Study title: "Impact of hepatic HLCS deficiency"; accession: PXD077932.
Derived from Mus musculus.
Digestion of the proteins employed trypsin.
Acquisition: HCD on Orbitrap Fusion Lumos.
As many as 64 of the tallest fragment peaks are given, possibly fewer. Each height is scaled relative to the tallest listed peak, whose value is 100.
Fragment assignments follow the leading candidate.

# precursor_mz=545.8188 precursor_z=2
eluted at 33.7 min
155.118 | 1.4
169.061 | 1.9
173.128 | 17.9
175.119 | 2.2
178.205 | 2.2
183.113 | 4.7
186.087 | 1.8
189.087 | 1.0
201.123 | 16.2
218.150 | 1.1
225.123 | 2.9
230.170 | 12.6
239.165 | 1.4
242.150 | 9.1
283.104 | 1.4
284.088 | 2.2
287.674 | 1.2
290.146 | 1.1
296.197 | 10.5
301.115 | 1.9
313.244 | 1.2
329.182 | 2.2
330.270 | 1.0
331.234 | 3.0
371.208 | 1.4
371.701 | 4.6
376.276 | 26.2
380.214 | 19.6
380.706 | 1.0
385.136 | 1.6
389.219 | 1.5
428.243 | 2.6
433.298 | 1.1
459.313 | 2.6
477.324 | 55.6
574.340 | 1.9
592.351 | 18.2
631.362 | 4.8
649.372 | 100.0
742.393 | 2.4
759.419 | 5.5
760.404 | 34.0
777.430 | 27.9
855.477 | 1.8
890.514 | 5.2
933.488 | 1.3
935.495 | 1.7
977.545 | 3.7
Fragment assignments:
376.276 y(1) +K[+229.1629]
477.324 y(2) +T
592.351 y(3) +D
649.372 y(4) +G
777.430 y(5) +Q
389.219 y(5)^2+
890.514 y(6) +L
977.545 y(7) +S
201.123 b(2) +LS
459.313 y(2)-18
574.340 y(3)-18
631.362 y(4)-18
759.419 y(5)-18
760.404 y(5)-17
380.214 y(5)-18^2+
380.706 y(5)-17^2+
183.113 b(2)-18
296.197 b(3)-18
173.128 a(2)
186.087 int QG
242.150 int LQ
301.115 int QGD
329.182 int SLQ
230.170 cleaved tag
Possible identities:
  LSLQGDTK[+229.1629] | 0.99
Modified residues: a TMT 6/10/11-plex tag on K8
Theoretical neutral mass: 1089.6233 Da
Explained intensity: 90%
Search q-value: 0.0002